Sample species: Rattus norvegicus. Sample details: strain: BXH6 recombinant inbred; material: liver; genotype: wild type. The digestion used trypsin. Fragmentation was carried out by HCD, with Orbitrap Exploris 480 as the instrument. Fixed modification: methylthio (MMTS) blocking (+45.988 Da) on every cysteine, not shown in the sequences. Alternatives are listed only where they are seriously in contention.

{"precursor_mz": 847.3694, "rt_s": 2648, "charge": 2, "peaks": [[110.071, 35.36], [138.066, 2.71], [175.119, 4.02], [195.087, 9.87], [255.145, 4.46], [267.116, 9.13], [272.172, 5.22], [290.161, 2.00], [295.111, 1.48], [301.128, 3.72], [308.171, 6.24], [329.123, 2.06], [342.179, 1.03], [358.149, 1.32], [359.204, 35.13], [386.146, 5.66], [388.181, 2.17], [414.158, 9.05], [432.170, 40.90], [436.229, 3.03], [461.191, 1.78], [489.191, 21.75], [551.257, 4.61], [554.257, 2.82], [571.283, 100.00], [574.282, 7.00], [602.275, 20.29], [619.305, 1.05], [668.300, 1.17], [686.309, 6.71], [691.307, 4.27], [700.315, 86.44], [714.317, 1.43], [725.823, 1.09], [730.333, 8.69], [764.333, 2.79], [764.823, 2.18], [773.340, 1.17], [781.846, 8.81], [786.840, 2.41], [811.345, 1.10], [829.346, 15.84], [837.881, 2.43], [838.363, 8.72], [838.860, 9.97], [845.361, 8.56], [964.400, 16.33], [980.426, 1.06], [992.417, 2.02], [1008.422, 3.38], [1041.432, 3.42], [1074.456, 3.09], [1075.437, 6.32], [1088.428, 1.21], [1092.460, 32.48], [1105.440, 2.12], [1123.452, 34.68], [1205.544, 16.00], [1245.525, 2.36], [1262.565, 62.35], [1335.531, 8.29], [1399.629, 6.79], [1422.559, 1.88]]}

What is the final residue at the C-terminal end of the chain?
R (arginine).

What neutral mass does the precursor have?
1692.724 Da = 2 × (m/z − 1.00728).

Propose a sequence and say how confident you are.
1) MYHGIQDYDPDSPR (prob. 99%)

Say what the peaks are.
y1 175.119
y2 272.172
y3 359.204
y5 571.283
y6 686.309
y8 964.400
y9 1092.460
y10 1205.544
y11 1262.565
y12 1399.629
y12(2+) 700.315
y13(2+) 781.846
b2 295.111
b3 432.170
b4 489.191
b5 602.275
b6 730.333
b7 845.361
b8 1008.422
b9 1123.452
b11 1335.531
b12 1422.559
y2-17 255.145
y3-17 342.179
y5-17 554.257
y6-18 668.300
y9-18 1074.456
y9-17 1075.437
y12-18(2+) 691.307
y13-17(2+) 773.340
b3-18 414.158
b9-18 1105.440
a2 267.116
a5 574.282
a8 980.426
prec-18(2+) 838.363
prec-17(2+) 838.860
internal HG 195.087
internal YH 301.128
internal HGI 308.171
internal YHG 358.149
internal HGIQ 436.229
immonium H 110.071

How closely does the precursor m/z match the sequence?
Calc. m/z 847.3674, error +2.4 ppm.